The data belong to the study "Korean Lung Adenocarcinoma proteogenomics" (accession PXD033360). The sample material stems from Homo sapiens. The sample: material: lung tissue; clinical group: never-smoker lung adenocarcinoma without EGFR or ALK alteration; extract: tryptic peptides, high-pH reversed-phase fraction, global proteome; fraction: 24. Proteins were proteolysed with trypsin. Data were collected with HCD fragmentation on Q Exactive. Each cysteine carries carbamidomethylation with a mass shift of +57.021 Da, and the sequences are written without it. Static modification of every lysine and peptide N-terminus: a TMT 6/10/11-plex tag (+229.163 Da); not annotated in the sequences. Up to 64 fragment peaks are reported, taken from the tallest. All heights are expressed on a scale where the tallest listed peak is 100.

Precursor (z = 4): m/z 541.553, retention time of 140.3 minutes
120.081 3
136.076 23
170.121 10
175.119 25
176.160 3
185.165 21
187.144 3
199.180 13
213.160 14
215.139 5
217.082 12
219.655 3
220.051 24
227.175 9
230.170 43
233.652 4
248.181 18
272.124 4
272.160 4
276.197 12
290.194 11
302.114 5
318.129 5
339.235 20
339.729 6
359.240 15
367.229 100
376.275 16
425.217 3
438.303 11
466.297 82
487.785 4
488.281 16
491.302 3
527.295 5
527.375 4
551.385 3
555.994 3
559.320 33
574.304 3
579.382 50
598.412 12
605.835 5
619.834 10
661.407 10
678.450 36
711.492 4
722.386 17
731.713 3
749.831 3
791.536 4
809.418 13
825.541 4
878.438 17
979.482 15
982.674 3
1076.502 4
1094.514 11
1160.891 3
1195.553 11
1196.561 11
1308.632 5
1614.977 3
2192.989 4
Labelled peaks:
136.076 → imm. Y
175.119 → y(1)
185.165 → int(VL-CO)
187.144 → int(LT-CO)
199.180 → int(IL-CO)
213.160 → int(VL)
215.139 → int(LT)
217.082 → int(TD)
227.175 → int(IL)
230.170 → whole tag
233.652 → b(2)^2
272.124 → int(AEA)
290.194 → b(3)^2
339.235 → a(1)
339.729 → b(4)^2
359.240 → y(3)
367.229 → b(1)
438.303 → a(2)
466.297 → b(2)
488.281 → y(4)
551.385 → a(3)
559.320 → y(5)
579.382 → b(3)
678.450 → b(4)
722.386 → y(6)
791.536 → b(5)
809.418 → y(7)
878.438 → y(8)-H2O
979.482 → y(9)-CH4SO
1094.514 → y(10)-CH4SO
1195.553 → y(11)-CH4SO
1196.561 → y(11)-CH4SO 13C
Possible identities:
1. HVLVILTDM[+15.9949]SSYAEALR	90%
Modifications: oxidation on M9
Elemental formula: C93[13C]4H160N23[15N]O29S
Precursor neutral mass: 2162.183 Da
Stretches of unproven order: L6-S10, A15-L16